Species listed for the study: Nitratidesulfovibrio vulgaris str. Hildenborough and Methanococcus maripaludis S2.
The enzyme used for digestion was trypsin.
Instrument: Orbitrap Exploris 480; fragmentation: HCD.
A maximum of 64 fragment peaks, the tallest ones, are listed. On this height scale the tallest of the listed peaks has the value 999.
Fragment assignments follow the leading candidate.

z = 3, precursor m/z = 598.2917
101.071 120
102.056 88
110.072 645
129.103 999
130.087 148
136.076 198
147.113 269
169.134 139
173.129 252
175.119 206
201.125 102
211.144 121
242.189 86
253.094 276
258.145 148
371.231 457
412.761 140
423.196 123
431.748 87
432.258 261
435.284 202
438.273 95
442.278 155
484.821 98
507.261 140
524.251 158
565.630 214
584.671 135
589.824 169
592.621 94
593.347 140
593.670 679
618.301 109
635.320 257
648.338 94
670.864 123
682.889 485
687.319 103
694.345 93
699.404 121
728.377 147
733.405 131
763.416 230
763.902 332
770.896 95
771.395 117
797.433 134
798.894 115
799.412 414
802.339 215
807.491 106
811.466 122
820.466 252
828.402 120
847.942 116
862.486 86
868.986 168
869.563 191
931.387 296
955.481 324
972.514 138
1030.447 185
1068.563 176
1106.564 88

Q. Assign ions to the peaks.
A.
- 147.113: y1 +K
- 507.261: y4 +TMQ
- 635.320: y5 +Q
- 763.416: y6 +K
- 862.486: y7 +V
- 431.748: y7^2+
- 1106.564: y9 +DE
- 770.896: y13^2+
- 828.402: y14^2+ +D
- 253.094: b2 +HD
- 423.196: b4 +GL
- 524.251: b5 +T
- 687.319: b6 +Y
- 802.339: b7 +D
- 931.387: b8 +E
- 1030.447: b9 +V
- 129.103: y1-H2O
- 130.087: y1-NH3
- 258.145: y2-NH3
- 618.301: y5-NH3
- 592.621: precursor-NH3^3+
- 101.071: imm. Q
- 102.056: imm. E
- 110.072: imm. H
- 136.076: imm. Y
- 771.395: y13^2+ iso1

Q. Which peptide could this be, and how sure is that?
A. HDGLTYDEVKQTMQK 99%

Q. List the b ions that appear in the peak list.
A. b2, b4, b5, b6, b7, b8 and b9.